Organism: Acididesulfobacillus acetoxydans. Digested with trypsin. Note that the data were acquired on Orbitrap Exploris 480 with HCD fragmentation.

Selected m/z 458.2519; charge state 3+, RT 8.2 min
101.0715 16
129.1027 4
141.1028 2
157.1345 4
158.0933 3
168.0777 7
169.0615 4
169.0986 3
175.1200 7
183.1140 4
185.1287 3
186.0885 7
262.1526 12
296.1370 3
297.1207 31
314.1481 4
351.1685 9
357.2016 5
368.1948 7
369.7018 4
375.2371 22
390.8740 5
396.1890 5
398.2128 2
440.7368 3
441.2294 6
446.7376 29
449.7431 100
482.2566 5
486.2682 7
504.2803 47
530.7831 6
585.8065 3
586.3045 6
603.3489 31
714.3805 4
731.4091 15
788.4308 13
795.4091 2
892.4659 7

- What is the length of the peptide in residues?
  It has 13 residues.

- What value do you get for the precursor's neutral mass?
  M = (m/z − 1.00728) × 3 = 1371.734 Da.

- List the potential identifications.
  LAQPAPGPHEVTR (0.99)

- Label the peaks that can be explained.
  504.2803 (y4), 446.7376 (y8²⁺), 375.2371 (y3), 101.0715 (immonium Q), 486.2682 (y4-H2O), 368.1948 (AQPA internal), 892.4659 (y8), 175.1200 (y1), 530.7831 (y10²⁺), 586.3045 (y11-NH3²⁺), 482.2566 (y9²⁺), 369.7018 (y6²⁺), 157.1345 (a2), 185.1287 (b2), 585.8065 (y11-H2O²⁺), 158.0933 (y1-NH3), 398.2128 (y7²⁺), 795.4091 (y7)
Likely also present: QGQVELSR [z=2] - 186.0885 (b2), 262.1526 (y2), 314.1481 (b3), 603.3489 (y5), 731.4091 (y6), 788.4308 (y7)